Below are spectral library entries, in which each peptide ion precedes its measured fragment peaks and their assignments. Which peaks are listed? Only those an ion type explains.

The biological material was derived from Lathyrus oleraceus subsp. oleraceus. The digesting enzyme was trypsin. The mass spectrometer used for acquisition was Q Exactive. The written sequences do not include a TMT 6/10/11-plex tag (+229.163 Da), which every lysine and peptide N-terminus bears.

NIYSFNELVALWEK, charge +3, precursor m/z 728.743
120.081 (0.33) "immonium F"
136.076 (0.09) "immonium Y"
159.092 (0.13) "immonium W"
207.113 (0.05) "SF-CO internal"
213.159 (0.03) "LV internal"
216.098 (0.03) "NE-CO internal"
226.082 (0.09) "NE-H2O internal"
230.170 (0.43) "tag ion"
235.108 (0.03) "SF internal"
244.093 (0.12) "NE internal"
262.118 (0.09) "FN internal"
337.689 (0.03) "y3-NH3(2+)"
344.213 (0.18) "b1"
376.275 (0.53) "y1"
429.302 (0.11) "a2"
457.297 (0.34) "b2"
487.307 (0.10) "y2-H2O"
505.318 (0.57) "y2"
592.366 (0.04) "a3"
620.359 (0.43) "b3"
679.398 (0.05) "a4"
689.381 (0.22) "b4-H2O"
691.397 (0.47) "y3"
707.392 (0.59) "b4"
804.479 (0.12) "y4"
826.464 (0.07) "a5"
836.453 (0.14) "b5-H2O"
854.460 (0.31) "b5"
875.519 (0.14) "y5"
940.510 (0.03) "a6"
950.485 (0.03) "b6-H2O"
968.502 (0.36) "b6"
974.583 (0.05) "y6"
1069.552 (0.09) "a7"
1079.533 (0.05) "b7-H2O"
1097.546 (1.00) "b7"
1210.634 (0.10) "b8"
Estimated probability: 0.99

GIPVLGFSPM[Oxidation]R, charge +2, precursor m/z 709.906
112.087 (0.05) "immonium R-NH3"
120.081 (0.13) "immonium F"
158.092 (0.06) "y1-NH3"
175.119 (0.23) "y1"
230.170 (0.62) "tag ion"
259.196 (0.16) "a1"
287.192 (0.86) "b1"
310.213 (0.05) "IPV internal"
355.209 (0.10) "y3-CH4SO"
367.233 (0.05) "PVLG internal"
372.280 (0.85) "a2"
400.275 (0.69) "b2"
402.181 (0.04) "y3-NH3"
442.241 (0.06) "y4-CH4SO"
568.401 (0.13) "a4"
596.397 (0.29) "b4"
601.333 (0.05) "PVLGFS internal"
646.330 (0.10) "y6-CH4SO"
759.413 (0.12) "y7-CH4SO"
766.500 (0.24) "b6"
858.480 (0.05) "y8-CH4SO"
885.577 (0.14) "a7"
913.576 (0.13) "b7"
955.535 (1.00) "y9-CH4SO"
972.608 (0.04) "a8"
1000.607 (0.12) "b8"
1068.623 (0.05) "y10-CH4SO"
Estimated probability: 0.99